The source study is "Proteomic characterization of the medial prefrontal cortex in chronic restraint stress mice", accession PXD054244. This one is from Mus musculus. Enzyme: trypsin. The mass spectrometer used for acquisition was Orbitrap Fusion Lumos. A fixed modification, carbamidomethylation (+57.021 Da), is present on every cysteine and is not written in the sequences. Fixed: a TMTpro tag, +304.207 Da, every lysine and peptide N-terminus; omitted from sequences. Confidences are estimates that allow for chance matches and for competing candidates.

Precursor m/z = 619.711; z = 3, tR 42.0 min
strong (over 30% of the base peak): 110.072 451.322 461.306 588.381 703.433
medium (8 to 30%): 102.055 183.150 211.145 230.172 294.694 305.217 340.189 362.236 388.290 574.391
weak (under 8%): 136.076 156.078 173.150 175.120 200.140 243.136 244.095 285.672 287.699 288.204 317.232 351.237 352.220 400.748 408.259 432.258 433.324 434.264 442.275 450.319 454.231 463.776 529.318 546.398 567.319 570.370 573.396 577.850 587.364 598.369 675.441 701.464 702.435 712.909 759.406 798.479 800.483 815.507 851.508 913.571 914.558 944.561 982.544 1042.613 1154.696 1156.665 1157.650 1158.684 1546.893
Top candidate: GVLEPLENLHK, probability 99%
Modifications: only the fixed ones
Chemical formula: C72[13C]14H143N17[15N]4O23
Bonds covered: 10 of 10
Protein: Protein TANC2 (Tanc2, A2A690)
Protein's organism: Mus musculus
Observed mass: 1856.111 Da
Order not fixed by the main ion series: none
What each peak is: b4 at 703.433, y1 at 451.322, y2 at 588.381, imm. H at 110.072, b2 at 461.306, b3 at 574.391, y2^2+ at 294.694, cleaved tag at 305.217, imm. E at 102.055, internal-PL-28 at 183.150, internal-PL at 211.145, internal-LEP at 340.189, b1 at 362.236, a4 at 675.441, b6 at 913.571, internal-PLEN at 454.231, b8 at 1156.665, y3 at 701.464, y7 at 1154.696, y4 at 815.507, b7 at 1042.613, internal-LE at 243.136, y7^2+ at 577.850, y5 at 944.561, internal-PLENL at 567.319, b5 at 800.483, internal-EN at 244.095, a3 at 546.398, y2-18 at 570.370, y4-17 at 798.479, y6^2+ at 529.318, y5-18^2+ at 463.776, y3^2+ at 351.237, y4^2+ at 408.259